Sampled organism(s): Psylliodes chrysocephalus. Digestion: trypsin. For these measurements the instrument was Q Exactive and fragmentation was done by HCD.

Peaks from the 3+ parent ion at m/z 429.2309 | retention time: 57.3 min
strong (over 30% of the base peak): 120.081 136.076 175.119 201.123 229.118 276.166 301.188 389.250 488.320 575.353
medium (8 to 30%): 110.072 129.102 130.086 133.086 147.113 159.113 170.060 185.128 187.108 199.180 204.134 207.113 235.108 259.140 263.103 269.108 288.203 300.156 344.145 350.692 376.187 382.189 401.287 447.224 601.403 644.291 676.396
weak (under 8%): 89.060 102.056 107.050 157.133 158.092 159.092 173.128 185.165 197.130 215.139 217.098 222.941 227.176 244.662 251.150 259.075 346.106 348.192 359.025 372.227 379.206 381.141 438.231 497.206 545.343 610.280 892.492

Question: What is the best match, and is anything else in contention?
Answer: {"FDIAYTSVLTR": "99%"}

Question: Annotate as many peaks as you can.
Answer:
175.119,y1
276.166,y2
389.250,y3
488.320,y4
244.662,y4^2
575.353,y5
676.396,y6
263.103,b2
376.187,b3
447.224,b4
158.092,y1-NH3
259.140,y2-NH3
372.227,y3-NH3
892.492,y8-H2O
235.108,a2
348.192,a3
157.133,internal-IA-CO
159.113,internal-SV-CO
185.128,internal-IA
187.108,internal-SV
197.130,internal-LT-H2O
201.123,internal-DI-CO
215.139,internal-LT
229.118,internal-DI
300.156,internal-DIA
120.081,F immonium
136.076,Y immonium

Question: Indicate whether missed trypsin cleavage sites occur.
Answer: Zero missed sites.

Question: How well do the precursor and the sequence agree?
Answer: m/z calculated: 429.2311. Resulting error: -0.4 ppm.